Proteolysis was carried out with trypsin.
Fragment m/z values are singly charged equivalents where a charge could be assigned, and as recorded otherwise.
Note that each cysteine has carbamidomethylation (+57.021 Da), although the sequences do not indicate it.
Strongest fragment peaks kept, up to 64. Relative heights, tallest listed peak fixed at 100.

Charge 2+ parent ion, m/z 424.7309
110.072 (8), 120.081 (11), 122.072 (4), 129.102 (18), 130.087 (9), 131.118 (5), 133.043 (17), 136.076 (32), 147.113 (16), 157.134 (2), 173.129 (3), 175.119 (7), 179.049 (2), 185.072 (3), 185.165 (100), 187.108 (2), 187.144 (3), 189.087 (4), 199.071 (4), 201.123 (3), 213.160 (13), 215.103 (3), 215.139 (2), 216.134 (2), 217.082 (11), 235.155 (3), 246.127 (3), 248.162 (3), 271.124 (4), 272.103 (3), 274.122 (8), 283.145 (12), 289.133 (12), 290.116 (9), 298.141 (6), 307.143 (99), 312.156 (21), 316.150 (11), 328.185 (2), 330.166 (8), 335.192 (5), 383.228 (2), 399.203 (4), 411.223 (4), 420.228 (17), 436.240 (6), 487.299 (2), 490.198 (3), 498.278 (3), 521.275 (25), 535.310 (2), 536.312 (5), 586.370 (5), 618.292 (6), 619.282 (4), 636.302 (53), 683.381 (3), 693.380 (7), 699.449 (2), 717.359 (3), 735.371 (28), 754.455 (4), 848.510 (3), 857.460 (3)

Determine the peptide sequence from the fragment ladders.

A neutral mass of 847.447 Da follows from the precursor at m/z 424.7309 with charge 2+.

y ladder, read from the C-terminal end, beginning with water plus a proton (19.018):
y1 147.113: +128.095 = K
y2 307.143: +160.030 = C(+57.02)
y3 420.228: +113.085 = L/I
y4 521.275: +101.047 = T
y5 636.302: +115.027 = D
y6 735.371: +99.069 = V
MH+ exceeds the last y ion by 113.08, corresponding to L/I

b ladder, starting at 1.007 for a proton, read from the N-terminus:
b2 213.160: +212.153 = a gap consistent with L/I + V
b3 328.185: +115.025 = D

Record: peptide IVDTLCK, matched; mass 847.447 Da, calculated. The ladders do not distinguish L from I.

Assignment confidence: 0.99
Peak labels:
* 129.102 = y1-H2O
* 130.087 = y1-NH3
* 133.043 = imm(C(cam))
* 147.113 = y1
* 185.165 = a2
* 187.108 = int(VD-CO)
* 187.144 = int(TL-CO)
* 189.087 = int(DT-CO)
* 199.071 = int(DT-H2O)
* 213.160 = b2
* 215.103 = int(VD)
* 215.139 = int(TL)
* 217.082 = int(DT)
* 246.127 = int(LC-CO)
* 274.122 = int(LC)
* 289.133 = y2-H2O
* 290.116 = y2-NH3
* 298.141 = int(VDT-H2O)
* 307.143 = y2
* 312.156 = int(DTL-H2O)
* 316.150 = int(VDT)
* 328.185 = b3
* 330.166 = int(DTL)
* 411.223 = b4-H2O
* 420.228 = y3
* 490.198 = int(DTLC)
* 521.275 = y4
* 618.292 = y5-H2O
* 619.282 = y5-NH3
* 636.302 = y5
* 717.359 = y6-H2O
* 735.371 = y6